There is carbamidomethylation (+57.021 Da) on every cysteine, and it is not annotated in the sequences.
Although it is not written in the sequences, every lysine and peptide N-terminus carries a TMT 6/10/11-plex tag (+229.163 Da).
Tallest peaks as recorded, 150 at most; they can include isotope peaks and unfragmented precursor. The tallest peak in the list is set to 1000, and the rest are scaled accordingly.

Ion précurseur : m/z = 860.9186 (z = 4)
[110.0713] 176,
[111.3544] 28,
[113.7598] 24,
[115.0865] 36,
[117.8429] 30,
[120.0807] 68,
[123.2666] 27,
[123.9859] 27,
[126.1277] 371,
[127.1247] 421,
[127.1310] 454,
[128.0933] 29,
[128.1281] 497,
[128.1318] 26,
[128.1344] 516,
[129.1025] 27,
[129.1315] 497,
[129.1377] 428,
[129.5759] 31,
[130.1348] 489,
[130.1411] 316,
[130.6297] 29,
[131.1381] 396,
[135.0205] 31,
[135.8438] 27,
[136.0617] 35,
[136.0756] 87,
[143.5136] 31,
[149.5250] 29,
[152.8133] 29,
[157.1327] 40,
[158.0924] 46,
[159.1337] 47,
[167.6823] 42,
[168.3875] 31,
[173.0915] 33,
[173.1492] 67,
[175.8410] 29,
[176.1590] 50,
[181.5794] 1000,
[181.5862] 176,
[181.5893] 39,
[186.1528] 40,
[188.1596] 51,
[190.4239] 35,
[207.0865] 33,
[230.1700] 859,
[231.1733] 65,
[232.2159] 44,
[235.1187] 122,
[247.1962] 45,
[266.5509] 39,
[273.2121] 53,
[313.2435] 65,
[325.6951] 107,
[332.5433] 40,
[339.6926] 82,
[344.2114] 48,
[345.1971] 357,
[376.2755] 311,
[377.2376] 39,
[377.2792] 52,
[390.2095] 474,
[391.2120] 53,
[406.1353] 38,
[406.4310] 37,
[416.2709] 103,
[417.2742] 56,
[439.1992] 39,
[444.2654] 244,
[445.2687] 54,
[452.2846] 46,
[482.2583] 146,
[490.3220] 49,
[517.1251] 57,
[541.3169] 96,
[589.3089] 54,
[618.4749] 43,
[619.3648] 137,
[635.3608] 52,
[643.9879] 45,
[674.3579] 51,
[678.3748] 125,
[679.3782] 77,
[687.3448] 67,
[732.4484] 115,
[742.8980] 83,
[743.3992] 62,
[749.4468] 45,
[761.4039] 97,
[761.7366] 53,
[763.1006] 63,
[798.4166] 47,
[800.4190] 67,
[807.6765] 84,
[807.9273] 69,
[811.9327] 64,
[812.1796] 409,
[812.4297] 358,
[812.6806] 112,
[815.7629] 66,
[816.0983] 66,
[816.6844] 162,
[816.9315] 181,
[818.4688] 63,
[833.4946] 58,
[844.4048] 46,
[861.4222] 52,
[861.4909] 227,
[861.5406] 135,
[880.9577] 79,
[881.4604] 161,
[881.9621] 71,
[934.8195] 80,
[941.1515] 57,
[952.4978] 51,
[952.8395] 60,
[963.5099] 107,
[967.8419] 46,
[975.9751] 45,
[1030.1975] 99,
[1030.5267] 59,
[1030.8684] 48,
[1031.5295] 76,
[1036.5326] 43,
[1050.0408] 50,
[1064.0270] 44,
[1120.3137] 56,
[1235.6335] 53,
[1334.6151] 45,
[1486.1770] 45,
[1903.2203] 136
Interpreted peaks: 390.2095 -> y4, 345.1971 -> b1 +D, 444.2654 -> b2 +V, 541.3169 -> b3 +P, 678.3748 -> b4 +H, 339.6926 -> b4^2+, 963.5099 -> b7 +VAD, 482.2583 -> b7^2+, 589.3089 -> b9^2+ +VD, 880.9577 -> b14^2+, 158.0924 -> y1-NH3, 687.3448 -> y7-H3PO4, 800.4190 -> y8-H3PO4, 416.2709 -> a2, 110.0713 -> immonium H, 230.1700 -> cleaved tag, 126.1277 -> tag reporter, 127.1247 -> tag reporter, 127.1310 -> tag reporter, 128.1281 -> tag reporter, 128.1318 -> tag reporter, 128.1344 -> tag reporter, 129.1315 -> tag reporter, 129.1377 -> tag reporter, 130.1348 -> tag reporter, 130.1411 -> tag reporter, 131.1381 -> tag reporter, 231.1733 -> cleaved tag M+1, 391.2120 -> y4 M+1, 417.2742 -> a2 M+1, 445.2687 -> b2 M+1, 679.3782 -> b4 M+1, 881.4604 -> b14^2+ M+1, 881.9621 -> b14^2+ M+2
Assignment: DVPHVADVDRVNVDEKES[Phospho]IS[Phospho]LDGTGR
Assignment confidence: 0.90
Elemental formula: C133[13C]8H234N38[15N]2O55P2
Theoretical neutral mass: 3439.6428 Da
Protein: Uncharacterized protein (PF3D7_0606000, C6KSQ8)
Protein positions: 815-840
Organism: Plasmodium falciparum
Precursor neutral mass: 3439.645 Da

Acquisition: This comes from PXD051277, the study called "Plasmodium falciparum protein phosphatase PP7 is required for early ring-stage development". Taxonomy: Plasmodium falciparum 3D7. Saponin-lysed schizont pellets, urea lysis, LysC/trypsin digestion, TMT10plex labelling and pooling, SMOAC (TiO2 then Fe-NTA) phosphopeptide enrichment, basic reversed-phase fractionation; Orbitrap Eclipse with HCD MS2 or SPS-MS3 acquisition. Conditions of this sample: strain: 3D7 DiCre PP7-HA:loxP; material: schizonts (saponin-lysed parasite pellet); medium: RPMI 1640 with Albumax II in human erythrocytes; extract: SMOAC phosphopeptide enrichment, basic reversed-phase fractionation; tmt channels: vehicle (DMSO) vs rapamycin-induced PP7 disruption, 5 each; fraction: fraction 4. Proteolysis: trypsin. Data were collected with HCD fragmentation on Orbitrap Eclipse.